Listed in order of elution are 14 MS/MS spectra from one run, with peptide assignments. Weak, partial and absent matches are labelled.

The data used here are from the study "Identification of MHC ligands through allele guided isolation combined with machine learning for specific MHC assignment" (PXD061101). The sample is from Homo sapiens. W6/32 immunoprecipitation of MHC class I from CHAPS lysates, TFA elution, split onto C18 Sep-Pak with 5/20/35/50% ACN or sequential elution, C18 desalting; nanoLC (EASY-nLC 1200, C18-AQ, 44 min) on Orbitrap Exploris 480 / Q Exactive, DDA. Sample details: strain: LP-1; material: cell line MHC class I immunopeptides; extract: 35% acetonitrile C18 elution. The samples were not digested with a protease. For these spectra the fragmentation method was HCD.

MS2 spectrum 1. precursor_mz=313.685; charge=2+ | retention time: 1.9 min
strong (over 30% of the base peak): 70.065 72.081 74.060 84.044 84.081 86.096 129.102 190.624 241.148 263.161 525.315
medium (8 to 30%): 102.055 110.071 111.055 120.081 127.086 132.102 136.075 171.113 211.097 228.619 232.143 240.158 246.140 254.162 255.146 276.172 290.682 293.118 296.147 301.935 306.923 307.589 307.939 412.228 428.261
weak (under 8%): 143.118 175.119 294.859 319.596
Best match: unknown

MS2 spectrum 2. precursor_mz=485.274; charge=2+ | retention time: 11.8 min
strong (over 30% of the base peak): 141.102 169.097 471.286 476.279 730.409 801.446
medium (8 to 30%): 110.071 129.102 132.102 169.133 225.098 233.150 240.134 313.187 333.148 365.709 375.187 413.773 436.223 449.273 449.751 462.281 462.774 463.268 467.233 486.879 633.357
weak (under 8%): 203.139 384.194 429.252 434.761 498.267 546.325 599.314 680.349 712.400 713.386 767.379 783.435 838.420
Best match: APAPSKGQTL
Confidence in the match: 90%
Intensity explained: 58% | Taxon: Homo sapiens
Assigned peaks: 169.097 (b2), 730.409 (y7), 141.102 (a2), 801.446 (y8), 365.709 (y7²⁺), 132.102 (y1), 449.751 (y9²⁺), 240.134 (b3), 233.150 (y2), 313.187 (internal PSK), 633.357 (y6), 712.400 (y7-H2O), 546.325 (y5), 599.314 (internal PSKGQT), 498.267 (internal PSKGQ), 713.386 (y7-NH3), 783.435 (y8-H2O)

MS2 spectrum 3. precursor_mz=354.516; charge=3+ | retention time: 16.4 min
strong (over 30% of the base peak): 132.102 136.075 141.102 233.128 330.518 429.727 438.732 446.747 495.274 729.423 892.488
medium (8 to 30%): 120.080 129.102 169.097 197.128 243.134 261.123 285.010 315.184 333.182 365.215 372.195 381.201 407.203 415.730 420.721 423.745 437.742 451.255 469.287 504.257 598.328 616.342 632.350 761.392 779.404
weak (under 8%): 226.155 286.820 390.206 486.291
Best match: unidentified

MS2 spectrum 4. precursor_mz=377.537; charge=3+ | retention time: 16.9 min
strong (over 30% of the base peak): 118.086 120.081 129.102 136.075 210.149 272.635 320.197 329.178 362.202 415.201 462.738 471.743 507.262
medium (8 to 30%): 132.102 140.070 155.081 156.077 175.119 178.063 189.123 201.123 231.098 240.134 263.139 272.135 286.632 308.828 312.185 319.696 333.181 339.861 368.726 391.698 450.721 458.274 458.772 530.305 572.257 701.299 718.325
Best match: DRYHEKLAV
Confidence in the match: 95%
Intensity explained: 35% | Taxon: Homo sapiens
Assigned peaks: 136.075 (Imm-Y), 118.086 (y1), 462.738 (b7-H2O²⁺), 415.201 (b6²⁺), 471.743 (b7²⁺), 507.262 (b8²⁺), 701.299 (b5), 572.257 (b4), 286.632 (b4²⁺), 272.135 (b2), 189.123 (y2)

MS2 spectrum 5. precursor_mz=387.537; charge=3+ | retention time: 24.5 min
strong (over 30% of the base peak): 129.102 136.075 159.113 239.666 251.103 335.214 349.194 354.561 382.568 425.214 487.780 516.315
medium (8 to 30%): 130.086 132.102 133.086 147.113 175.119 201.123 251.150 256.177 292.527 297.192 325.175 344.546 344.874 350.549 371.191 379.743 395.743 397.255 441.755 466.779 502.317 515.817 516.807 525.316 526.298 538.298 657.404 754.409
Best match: DYKDIEHLK
Confidence in the match: 95%
Intensity explained: 30% | Taxon: Homo sapiens
Assigned peaks: 129.102 (y1-H2O), 136.075 (Imm-Y), 251.103 (a2), 349.194 (y8³⁺), 441.755 (y7²⁺), 147.113 (y1), 754.409 (y6), 526.298 (y4), 130.086 (y1-NH3), 397.255 (y3)

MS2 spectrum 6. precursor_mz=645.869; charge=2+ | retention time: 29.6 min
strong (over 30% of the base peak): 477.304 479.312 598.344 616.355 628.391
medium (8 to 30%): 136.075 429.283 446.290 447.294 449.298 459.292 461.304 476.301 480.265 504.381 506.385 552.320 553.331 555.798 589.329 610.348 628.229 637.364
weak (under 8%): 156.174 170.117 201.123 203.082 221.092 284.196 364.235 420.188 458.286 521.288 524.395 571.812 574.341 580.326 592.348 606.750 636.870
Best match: unidentified

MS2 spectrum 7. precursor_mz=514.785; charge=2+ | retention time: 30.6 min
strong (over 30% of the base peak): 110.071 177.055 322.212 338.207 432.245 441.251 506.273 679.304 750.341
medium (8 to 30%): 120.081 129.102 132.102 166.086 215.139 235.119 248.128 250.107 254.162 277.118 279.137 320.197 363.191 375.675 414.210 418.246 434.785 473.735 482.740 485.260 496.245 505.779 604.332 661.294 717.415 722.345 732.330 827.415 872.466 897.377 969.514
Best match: RPPTARAYP
Confidence in the match: 55%
Alternative assignments: anything else 45%
Assigned peaks: 506.273 (y4), 279.137 (y2), 505.779 (precursor-H2O²⁺), 872.466 (y8), 254.162 (b2)

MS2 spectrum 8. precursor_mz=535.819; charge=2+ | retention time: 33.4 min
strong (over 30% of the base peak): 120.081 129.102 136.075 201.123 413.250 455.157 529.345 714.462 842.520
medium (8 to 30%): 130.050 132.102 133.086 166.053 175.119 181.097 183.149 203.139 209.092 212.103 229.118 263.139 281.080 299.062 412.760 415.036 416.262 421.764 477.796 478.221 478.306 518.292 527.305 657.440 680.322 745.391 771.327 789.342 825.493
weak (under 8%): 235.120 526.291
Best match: DLQGKLQLR
Confidence in the match: 99%
Intensity explained: 47% | Taxon: Homo sapiens
Assigned peaks: 714.462 (y6), 201.123 (a2), 413.250 (y7-NH3²⁺), 842.520 (y7), 529.345 (y4), 229.118 (b2), 263.139 (b5-NH3²⁺), 421.764 (y7²⁺), 825.493 (y7-NH3), 527.305 (precursor-NH3²⁺), 175.119 (y1), 478.306 (y8²⁺), 657.440 (y5), 416.262 (y3)

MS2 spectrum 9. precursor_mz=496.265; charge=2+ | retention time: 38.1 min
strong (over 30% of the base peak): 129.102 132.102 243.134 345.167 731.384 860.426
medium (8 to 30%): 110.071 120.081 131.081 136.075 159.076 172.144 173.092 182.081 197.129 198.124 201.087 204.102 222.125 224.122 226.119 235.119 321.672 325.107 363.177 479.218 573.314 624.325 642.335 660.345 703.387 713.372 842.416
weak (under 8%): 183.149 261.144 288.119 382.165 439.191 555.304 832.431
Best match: HPQPLSAEL
Confidence in the match: 98%
Intensity explained: 73% | Taxon: Homo sapiens
Assigned peaks: 132.102 (y1), 243.134 (y2-H2O), 731.384 (b7), 860.426 (b8), 345.167 (b3-H2O), 642.335 (b6-H2O), 713.372 (b7-H2O), 842.416 (b8-H2O), 201.087 (internal AE), 363.177 (b3), 110.071 (Imm-H), 235.119 (b2), 573.314 (b5), 198.124 (internal PQ-CO), 660.345 (b6), 321.672 (b6-H2O²⁺), 159.076 (internal SA), 173.092 (internal AE-CO), 703.387 (a7), 226.119 (internal PQ), 131.081 (internal SA-CO), 832.431 (a8), 288.119 (internal SAE), 261.144 (y2), 555.304 (b5-H2O)

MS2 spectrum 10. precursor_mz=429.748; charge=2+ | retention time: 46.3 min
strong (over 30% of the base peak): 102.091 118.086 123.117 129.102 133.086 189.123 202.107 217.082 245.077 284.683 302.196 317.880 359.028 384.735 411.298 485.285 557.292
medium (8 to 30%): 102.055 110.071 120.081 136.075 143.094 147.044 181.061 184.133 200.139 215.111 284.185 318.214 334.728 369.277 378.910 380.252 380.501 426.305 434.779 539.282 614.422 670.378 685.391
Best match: DEAKLIAV
Confidence in the match: 80%
Alternative assignments: anything else 20%
Assigned peaks: 118.086 (y1), 217.082 (a2), 189.123 (y2), 245.077 (b2), 557.292 (b5), 539.282 (b5-H2O), 426.305 (internal AKLI), 614.422 (y6), 102.055 (Imm-E), 670.378 (b6)

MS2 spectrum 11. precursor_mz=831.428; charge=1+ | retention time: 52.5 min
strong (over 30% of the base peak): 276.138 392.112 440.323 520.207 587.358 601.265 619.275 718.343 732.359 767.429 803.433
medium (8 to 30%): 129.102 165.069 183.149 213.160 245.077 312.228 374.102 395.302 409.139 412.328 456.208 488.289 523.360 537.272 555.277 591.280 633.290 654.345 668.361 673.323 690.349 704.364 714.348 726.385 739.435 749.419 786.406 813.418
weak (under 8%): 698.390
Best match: LVVDPCSV
Confidence in the match: 85%
Alternative assignments: anything else 15%
Intensity explained: 26% | Taxon: Homo sapiens
Assigned peaks: 619.275 (y6), 718.343 (y7), 601.265 (y6-H2O), 520.207 (y5), 213.160 (b2), 813.418 (precursor-H2O), 312.228 (b3), 714.348 (b7)

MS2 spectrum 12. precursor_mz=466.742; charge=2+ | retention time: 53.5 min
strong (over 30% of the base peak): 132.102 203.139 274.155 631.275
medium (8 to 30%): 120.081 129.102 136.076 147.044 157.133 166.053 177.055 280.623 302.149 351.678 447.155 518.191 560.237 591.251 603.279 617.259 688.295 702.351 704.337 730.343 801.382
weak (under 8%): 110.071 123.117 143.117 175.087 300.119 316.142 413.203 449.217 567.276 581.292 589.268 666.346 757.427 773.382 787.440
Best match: LPSDM[Oxidation]AVAL
Confidence in the match: 90%
Intensity explained: 58% | Taxon: Homo sapiens
Assigned peaks: 132.102 (y1), 203.139 (y2), 631.275 (b6), 730.343 (b7), 617.259 (internal PSDM[Oxidation]AV), 518.191 (internal PSDM[Oxidation]A), 560.237 (b5), 603.279 (a6), 702.351 (a7), 447.155 (internal PSDM[Oxidation]), 801.382 (b8), 666.346 (b7-CH4SO), 567.276 (b6-CH4SO), 300.119 (internal PSD), 773.382 (a8), 413.203 (b4)

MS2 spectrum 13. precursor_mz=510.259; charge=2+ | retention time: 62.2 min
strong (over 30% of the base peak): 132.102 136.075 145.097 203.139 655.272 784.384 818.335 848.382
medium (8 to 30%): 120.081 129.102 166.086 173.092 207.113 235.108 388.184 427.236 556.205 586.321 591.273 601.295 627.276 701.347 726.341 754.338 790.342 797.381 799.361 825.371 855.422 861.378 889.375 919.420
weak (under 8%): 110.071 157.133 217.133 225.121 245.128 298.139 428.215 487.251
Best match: unknown

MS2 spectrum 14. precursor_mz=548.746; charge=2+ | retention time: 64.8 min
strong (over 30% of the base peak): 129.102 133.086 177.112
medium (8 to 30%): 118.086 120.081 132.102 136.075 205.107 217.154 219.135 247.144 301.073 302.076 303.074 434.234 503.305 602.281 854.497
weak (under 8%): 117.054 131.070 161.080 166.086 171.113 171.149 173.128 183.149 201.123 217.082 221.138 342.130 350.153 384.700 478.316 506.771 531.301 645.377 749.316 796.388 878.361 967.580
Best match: LPEDFM[Oxidation]ESL
Confidence in the match: 80%
Alternative assignments: anything else 20%
Assigned peaks: 120.081 (Imm-F), 132.102 (y1), 219.135 (y2), 602.281 (b5), 201.123 (y2-H2O), 749.316 (b6), 183.149 (a2), 878.361 (b7)